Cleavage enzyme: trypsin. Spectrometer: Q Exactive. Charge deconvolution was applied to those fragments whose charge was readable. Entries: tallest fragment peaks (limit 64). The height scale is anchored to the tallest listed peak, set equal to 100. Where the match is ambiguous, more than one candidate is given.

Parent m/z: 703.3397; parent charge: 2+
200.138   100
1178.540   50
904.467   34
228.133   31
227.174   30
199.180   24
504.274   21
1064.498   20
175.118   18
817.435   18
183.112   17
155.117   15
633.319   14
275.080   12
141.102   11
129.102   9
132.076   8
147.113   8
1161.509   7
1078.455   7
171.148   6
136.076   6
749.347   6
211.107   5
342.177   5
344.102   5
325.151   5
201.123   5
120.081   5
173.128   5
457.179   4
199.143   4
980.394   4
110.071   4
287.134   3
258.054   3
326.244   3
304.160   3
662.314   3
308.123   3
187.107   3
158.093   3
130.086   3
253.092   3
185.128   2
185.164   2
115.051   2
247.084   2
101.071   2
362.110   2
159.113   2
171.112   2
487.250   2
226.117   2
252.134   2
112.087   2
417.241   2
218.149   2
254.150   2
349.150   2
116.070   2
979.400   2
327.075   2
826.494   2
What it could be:
#1 NINC[Carbamidomethyl]SIAESIER (0.99)
Mods: carbamidomethylation on C4
Elemental formula: C56H96N18O22S
Calculated mass: 1404.6667 Da
Precursor mass error: -1.3 ppm
Explained intensity: 67%
Backbone bonds with an ion: 9 of 11
Precursor neutral mass: 1404.665 Da
Residues whose order the peaks leave open: N1-I2, I6-A7
Ions assigned: 112.087 Imm-R-17, 158.093 y1-17, 173.128 int SI-28, 175.118 y1, 183.112 int SI-18, 185.128 int IA, 200.138 a2, 201.123 int SI, 211.107 b2-17, 228.133 b2, 247.084 int NC[Carbamidomethyl]-28, 275.080 int NC[Carbamidomethyl], 287.134 y2-17, 304.160 y2, 325.151 b3-17, 342.177 b3, 344.102 int NC[Carbamidomethyl]S-18, 362.110 int NC[Carbamidomethyl]S, 417.241 y3, 487.250 y4-17, 504.274 y4, 633.319 y5, 817.435 y7, 904.467 y8, 1064.498 y9, 1161.509 y10-17, 1178.540 y10